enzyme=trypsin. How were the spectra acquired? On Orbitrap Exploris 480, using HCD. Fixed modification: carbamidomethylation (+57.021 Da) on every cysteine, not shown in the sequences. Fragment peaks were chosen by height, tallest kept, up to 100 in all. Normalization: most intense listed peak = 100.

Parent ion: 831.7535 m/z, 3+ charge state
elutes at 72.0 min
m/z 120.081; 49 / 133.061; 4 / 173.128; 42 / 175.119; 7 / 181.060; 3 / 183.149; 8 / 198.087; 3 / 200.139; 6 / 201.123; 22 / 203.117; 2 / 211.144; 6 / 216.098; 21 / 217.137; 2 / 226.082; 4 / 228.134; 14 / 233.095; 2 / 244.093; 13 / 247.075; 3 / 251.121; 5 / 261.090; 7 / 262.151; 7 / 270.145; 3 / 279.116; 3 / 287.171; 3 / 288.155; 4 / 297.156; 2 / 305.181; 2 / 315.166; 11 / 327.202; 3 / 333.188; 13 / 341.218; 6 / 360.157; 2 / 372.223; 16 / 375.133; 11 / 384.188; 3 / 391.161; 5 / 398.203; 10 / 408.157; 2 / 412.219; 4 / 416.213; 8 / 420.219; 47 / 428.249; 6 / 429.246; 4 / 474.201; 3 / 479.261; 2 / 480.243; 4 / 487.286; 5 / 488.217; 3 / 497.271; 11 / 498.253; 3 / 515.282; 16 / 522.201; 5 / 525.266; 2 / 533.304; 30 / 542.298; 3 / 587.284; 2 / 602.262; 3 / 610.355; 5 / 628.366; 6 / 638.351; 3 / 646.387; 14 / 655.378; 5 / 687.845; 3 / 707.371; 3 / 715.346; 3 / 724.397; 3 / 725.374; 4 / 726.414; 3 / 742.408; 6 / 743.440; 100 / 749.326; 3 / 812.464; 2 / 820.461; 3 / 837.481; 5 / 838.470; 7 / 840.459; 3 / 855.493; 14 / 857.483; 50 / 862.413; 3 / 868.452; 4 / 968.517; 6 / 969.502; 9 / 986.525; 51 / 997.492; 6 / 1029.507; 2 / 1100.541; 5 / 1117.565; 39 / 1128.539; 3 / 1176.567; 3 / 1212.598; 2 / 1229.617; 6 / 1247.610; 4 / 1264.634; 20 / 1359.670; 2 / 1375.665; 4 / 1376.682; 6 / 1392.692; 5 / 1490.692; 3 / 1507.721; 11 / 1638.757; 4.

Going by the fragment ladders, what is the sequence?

Charge 3+ and m/z 831.7535 put the neutral mass of the precursor at 2492.239 Da.

Stepping through the y ions from the C-terminus, beginning from water plus a proton (19.018):
y1 175.119: +156.101 = R
y2 262.151: +87.032 = S
y3 333.188: +71.037 = A
y4 420.219: +87.031 = S
y5 533.304: +113.085 = L/I
y6 646.387: +113.083 = L/I
y7 743.440: +97.053 = P
y8 857.483: +114.043 = N
y10 1117.565: +260.082 = a mass that would fit E + M
y11 1264.634: +147.069 = F
y12 1392.692: +128.058 = Q
y14 1638.757: +246.065 = a mass that would fit D + M
Subtract the last y ion from the whole peptide (MH+): 854.49 = residues not identified by this step

From a start of one proton (1.007), the b ions read from the N-terminal end:
b2 201.123: +200.116 = a mass that would fit L/I + S, or T + V
b3 288.155: +87.032 = S
b4 416.213: +128.058 = Q
b5 515.282: +99.069 = V
b6 628.366: +113.084 = L/I
b7 742.408: +114.042 = N
b8 855.493: +113.085 = L/I
b9 986.525: +131.032 = M
b11 1229.617: +243.092 = a mass that would fit D + Q, or E + N, or G + W
b12 1376.682: +147.065 = F
b13 1507.721: +131.039 = M

From b 986.525, y 1392.692 and the neutral mass: 115.04 = D
From b 1507.721, y 857.483 and the neutral mass: 129.05 = E

These singly charged ions give only part of the sequence: [200.116]SQVLNLMDQFMENPLLSASR. L is written for L/I.

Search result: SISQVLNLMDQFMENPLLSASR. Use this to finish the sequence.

- SI: calculated 200.116, observed 200.116
Peptide mass: 2492.240 Da (calculated).

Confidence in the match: near certain, 99%
Peak identities: 743.440 is y7+ | 986.525 is b9+ | 857.483 is y8+ | 120.081 is imm(F) | 420.219 is y4+ | 173.128 is a2+ | 1117.565 is y10+ | 533.304 is y5+ | 201.123 is b2+ | 216.098 is SQ internal | 1264.634 is y11+ | 372.223 is y7++ | 515.282 is b5+ | 855.493 is b8+ | 646.387 is y6+ | 228.134 is QV internal | 244.093 is DQ internal | 333.188 is y3+ | 315.166 is SQV internal | 375.133 is MDQ internal | 497.271 is b5-H2O+ | 1507.721 is b13+ | 398.203 is b4-H2O+ | 969.502 is b9-NH3+ | 416.213 is b4+ | 183.149 is PL-CO internal | 175.119 is y1+ | 262.151 is y2+ | 261.090 is ME internal | 838.470 is b8-NH3+ | 1229.617 is b11+ | 742.408 is b7+ | 628.366 is b6+ | 200.139 is QV-CO internal | 341.218 is QVL internal | 1376.682 is b12+ | 968.517 is b9-H2O+ | 211.144 is PL internal | 428.249 is ISQV internal | 487.286 is a5+ | 837.481 is b8-H2O+ | 1100.541 is y10-NH3+ | 522.201 is MDQF internal | 1392.692 is y12+ | 610.355 is b6-H2O+ | 251.121 is FM-CO internal | 391.161 is DQF internal | 288.155 is b3+ | 1638.757 is y14+ | 1247.610 is y11-NH3+ | 429.246 is y8++ | 1375.665 is y12-NH3+ | 279.116 is FM internal | 724.397 is b7-H2O+ | 247.075 is MD internal | 498.253 is b5-NH3+ | 840.459 is y8-NH3+ | 1490.692 is b13-NH3+ | 270.145 is b3-H2O+ | 474.201 is NLMD internal | 327.202 is VLN internal | 488.217 is LMDQ internal | 198.087 is SQ-H2O internal | 726.414 is y7-NH3+ | 687.845 is y12-H2O++ | 1212.598 is b11-NH3+ | 297.156 is SQV-H2O internal | 360.157 is LMD internal | 408.157 is FME internal | 1359.670 is b12-NH3+ | 233.095 is ME-CO internal